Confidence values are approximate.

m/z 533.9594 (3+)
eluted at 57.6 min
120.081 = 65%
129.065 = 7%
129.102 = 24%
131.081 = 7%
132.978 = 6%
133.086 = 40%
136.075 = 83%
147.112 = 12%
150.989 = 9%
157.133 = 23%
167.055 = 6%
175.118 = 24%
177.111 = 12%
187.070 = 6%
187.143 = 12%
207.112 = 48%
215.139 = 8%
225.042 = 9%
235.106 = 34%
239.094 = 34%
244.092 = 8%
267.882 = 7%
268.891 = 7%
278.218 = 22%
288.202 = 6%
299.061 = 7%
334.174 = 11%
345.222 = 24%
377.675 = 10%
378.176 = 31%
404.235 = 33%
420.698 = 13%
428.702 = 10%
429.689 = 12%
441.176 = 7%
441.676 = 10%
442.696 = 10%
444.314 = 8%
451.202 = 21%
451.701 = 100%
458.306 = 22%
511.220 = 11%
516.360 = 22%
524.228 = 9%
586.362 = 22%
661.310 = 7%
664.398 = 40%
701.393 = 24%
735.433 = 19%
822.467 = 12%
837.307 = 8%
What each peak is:
129.102,y1-H2O
136.075,Y immonium
147.112,y1
187.143,y3++
207.112,a2
235.106,b2
334.174,b3
444.314,y4
664.398,y6
735.433,y7
822.467,y8
Sequence: AYVLTETSAGYALLK - high, 99%
Modified residues: none; Precursor error: +0.5 ppm; Share of listed intensity explained: 30%; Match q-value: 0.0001; Taxon: Saccharomyces cerevisiae

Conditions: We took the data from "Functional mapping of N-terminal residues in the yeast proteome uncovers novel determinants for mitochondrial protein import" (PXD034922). Sampled organism(s): Saccharomyces cerevisiae. Recorded for this sample: strain: BY4741; material: cells; genotype: ARD1-protein A tagged; treatment: bait Ard1p (NatA); extract: IgG affinity purification of translating ribosomes (sel-TRAP). Enzymatic digestion was performed using trypsin. Instrument = Q Exactive; fragmentation = HCD.